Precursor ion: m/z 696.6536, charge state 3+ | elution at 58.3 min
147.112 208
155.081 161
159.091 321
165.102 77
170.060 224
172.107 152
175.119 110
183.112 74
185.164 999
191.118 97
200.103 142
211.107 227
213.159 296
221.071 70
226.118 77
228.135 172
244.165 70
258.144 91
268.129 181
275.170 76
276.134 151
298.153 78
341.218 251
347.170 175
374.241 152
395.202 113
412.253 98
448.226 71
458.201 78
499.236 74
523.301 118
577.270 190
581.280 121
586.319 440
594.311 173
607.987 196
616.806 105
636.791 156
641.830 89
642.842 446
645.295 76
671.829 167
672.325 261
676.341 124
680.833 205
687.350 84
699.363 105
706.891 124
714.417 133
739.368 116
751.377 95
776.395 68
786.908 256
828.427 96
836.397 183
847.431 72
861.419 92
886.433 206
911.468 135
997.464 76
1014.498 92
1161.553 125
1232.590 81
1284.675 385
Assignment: EATDPRPCEVENAVESWR
Confidence: 90%
Formula: C87H134N26O32S; Error: +0.6 ppm; Intensity explained: 10%; Bonds covered: 6 of 17; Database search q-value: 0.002; From protein: F-actin-capping protein subunit alpha-2 (CAPZA2, P47755); Location: 104-121; Organism: Homo sapiens; Observed mass: 2086.939 Da; Stretches of unproven order: E1-D4, P5-E11, N12-A13, S16-W17
Fragment matches: immonium W at 159.091, y4 at 577.270, y14++ at 836.397, y5 at 676.341, y1 at 175.119, y7 at 861.419, y3 at 448.226

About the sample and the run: organism=Homo sapiens. The study asks which proteins interact with the previously uncharacterised protein CYYR1. HEK293 cells were transfected with GFP-CYYR1 or GFP alone, and lysates were purified on GFP-Trap resin and compared by label-free quantitative proteomics, with five biological replicates per condition. The enzyme used for digestion was trypsin. Precursors were fragmented using HCD; instrument: Q Exactive HF-X.